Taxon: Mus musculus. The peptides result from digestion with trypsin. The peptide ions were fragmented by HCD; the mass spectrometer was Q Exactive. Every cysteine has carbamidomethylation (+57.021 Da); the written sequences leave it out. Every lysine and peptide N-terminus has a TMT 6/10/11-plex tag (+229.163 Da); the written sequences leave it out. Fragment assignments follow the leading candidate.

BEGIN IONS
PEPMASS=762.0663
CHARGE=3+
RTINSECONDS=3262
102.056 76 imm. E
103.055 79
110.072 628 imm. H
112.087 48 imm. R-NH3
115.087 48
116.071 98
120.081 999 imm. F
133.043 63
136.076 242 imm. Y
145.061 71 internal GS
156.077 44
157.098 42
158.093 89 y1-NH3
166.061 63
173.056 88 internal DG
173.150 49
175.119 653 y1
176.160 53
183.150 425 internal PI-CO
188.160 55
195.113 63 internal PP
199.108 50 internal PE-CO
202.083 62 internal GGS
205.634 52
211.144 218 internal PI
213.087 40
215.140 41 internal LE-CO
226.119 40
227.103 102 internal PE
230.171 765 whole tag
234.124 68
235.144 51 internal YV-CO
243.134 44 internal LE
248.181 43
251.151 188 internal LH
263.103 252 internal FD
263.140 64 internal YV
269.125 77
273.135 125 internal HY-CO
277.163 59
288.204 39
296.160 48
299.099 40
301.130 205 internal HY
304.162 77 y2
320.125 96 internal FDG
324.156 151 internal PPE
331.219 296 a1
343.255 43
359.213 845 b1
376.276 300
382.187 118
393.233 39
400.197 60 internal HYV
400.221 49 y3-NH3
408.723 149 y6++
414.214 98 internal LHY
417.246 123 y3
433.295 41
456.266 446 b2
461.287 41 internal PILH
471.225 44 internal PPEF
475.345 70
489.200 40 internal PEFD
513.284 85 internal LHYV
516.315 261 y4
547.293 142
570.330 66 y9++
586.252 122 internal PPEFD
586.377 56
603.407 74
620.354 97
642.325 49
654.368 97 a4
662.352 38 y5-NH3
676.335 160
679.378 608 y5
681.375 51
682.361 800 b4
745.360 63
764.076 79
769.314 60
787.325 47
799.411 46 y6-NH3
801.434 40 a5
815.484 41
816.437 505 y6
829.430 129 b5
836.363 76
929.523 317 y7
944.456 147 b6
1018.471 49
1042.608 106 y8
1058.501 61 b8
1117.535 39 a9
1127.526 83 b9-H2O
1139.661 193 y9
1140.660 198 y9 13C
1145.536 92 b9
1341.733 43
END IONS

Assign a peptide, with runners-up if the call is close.
EPPEFDGGSPILHYVLER
Chance of being right: 99%

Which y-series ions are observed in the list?
y1, y2, y3, y4, y5, y6, y7, y8 and y9.